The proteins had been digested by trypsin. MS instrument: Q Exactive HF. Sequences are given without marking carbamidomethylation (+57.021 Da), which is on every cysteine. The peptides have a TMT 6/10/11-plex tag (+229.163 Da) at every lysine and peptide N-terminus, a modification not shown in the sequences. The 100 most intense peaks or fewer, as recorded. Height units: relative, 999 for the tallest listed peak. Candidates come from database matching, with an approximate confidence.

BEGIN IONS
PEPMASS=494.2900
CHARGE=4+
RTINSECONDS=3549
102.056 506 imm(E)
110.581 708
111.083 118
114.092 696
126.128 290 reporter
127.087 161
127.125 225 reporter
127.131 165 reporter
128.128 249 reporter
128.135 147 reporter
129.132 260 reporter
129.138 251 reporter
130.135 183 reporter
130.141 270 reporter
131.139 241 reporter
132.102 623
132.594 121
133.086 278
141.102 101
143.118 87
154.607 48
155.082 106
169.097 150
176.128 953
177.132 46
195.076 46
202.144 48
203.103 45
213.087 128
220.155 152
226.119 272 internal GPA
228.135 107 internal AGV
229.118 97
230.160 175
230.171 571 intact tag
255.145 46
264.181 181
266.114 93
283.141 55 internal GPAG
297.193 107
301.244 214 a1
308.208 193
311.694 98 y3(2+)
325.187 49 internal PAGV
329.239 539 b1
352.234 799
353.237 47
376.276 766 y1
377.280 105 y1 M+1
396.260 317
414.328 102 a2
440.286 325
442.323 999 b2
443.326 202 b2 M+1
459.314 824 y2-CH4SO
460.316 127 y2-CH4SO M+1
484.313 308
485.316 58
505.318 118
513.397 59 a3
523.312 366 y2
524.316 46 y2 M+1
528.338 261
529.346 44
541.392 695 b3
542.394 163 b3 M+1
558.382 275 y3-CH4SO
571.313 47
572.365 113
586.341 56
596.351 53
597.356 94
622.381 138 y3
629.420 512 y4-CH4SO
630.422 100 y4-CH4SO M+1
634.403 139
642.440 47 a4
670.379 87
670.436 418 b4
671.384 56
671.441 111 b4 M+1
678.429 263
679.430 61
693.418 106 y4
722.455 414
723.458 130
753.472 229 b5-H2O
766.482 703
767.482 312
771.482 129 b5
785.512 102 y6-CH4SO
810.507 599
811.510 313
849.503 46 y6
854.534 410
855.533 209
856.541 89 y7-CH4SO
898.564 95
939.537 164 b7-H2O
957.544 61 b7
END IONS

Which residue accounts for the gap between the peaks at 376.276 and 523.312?
It works out to 147.036, which fits methionine (M) with oxidation (residue mass 147.035).

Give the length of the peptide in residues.
Length: 15 residues.

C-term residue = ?
Lysine [K].

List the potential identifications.
VLVETEGPAGVAVM[Oxidation]K (0.99)

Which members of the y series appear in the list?
y1, y2, y3, y4 and y6.

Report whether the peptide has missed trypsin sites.
No missed cleavages.

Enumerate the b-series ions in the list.
b1, b2, b3, b4, b5 and b7.